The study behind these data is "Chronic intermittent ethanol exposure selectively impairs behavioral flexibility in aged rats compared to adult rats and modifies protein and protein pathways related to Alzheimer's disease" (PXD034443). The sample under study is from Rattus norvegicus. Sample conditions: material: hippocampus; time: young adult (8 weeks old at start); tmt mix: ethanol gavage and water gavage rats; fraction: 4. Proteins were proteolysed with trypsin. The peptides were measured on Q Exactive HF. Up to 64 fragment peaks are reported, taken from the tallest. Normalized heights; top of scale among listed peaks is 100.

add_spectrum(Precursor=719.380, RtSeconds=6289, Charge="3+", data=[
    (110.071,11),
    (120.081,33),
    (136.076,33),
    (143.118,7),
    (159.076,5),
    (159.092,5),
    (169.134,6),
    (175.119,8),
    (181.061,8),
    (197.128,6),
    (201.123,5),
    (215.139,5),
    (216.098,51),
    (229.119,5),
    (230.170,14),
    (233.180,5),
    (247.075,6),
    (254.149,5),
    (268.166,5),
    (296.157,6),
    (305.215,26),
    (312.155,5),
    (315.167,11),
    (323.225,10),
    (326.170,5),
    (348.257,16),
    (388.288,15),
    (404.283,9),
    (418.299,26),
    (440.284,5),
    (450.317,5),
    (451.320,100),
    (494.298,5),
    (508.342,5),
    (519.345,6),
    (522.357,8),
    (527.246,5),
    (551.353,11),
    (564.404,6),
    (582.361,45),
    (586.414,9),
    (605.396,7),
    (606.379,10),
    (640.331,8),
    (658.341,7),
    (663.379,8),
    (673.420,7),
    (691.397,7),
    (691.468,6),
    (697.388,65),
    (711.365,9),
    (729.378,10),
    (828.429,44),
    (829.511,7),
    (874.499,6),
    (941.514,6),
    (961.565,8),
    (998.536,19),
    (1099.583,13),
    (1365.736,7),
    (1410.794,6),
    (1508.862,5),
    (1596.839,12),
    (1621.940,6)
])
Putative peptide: SQVETLASQLTGLMDMK[TMTpro] [0.99]
Modifications: a TMTpro tag on K17
Formula: C85[13C]7H159N21[15N]2O31S2
Calculated monoisotopic mass: 2155.1189 Da
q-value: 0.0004
Protein: Sortilin-related receptor (Sorl1, P0DSP1)
Taxon: Rattus norvegicus
Observed mass: 2155.118 Da
Annotation: 451.320 [y1+ +K[TMTpro]]; 582.361 [y2+ +M]; 697.388 [y3+ +D]; 828.429 [y4+ +M]; 941.514 [y5+ +L]; 998.536 [y6+ +G]; 1099.583 [y7+ +T]; 216.098 [b2+ +SQ]; 315.167 [b3+ +V]; 658.341 [b6+ +ETL]; 729.378 [b7+ +A]; 527.246 [b5-H2O+]; 640.331 [b6-H2O+]; 711.365 [b7-H2O+]; 159.076 [AS internal]; 197.128 [TL-H2O internal]; 201.123 [VE-CO internal]; 215.139 [TL internal]; 229.119 [VE internal]; 247.075 [MD internal]; 305.215 [cleaved tag]